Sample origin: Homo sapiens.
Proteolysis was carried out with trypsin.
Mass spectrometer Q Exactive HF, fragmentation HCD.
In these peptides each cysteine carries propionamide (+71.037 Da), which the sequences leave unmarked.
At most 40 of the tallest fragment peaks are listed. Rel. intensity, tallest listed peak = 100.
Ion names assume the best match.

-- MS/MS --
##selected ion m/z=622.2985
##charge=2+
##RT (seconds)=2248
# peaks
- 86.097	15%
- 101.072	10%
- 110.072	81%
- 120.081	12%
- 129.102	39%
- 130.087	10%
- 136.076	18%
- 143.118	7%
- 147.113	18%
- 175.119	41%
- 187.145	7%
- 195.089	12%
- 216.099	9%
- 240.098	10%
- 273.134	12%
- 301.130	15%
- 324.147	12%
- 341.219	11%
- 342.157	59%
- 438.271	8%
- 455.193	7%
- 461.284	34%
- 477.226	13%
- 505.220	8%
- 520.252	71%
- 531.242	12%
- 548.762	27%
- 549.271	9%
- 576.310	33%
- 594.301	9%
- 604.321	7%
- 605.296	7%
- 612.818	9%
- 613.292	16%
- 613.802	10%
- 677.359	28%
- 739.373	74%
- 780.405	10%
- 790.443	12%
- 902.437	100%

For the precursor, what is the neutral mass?
The expression (m/z − 1.00728) × 2 evaluates to 1242.582 Da.

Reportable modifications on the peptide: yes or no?
No modifications to list.

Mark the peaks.
175.119 (y1 +R), 461.284 (y4 +ASK), 576.310 (y5 +D), 739.373 (y6 +Y), 902.437 (y7 +Y), 520.252 (y8(2+) +H), 548.762 (y9(2+) +G), 342.157 (b3 +FGH), 505.220 (b4 +Y), 324.147 (b3-H2O), 477.226 (a4), 613.292 (prec-H2O(2+)), 195.089 (GH internal), 273.134 (HY-CO internal), 301.130 (HY internal), 110.072 (Imm-H), 120.081 (Imm-F), 136.076 (Imm-Y)

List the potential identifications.
FGHYYDASKR (99%)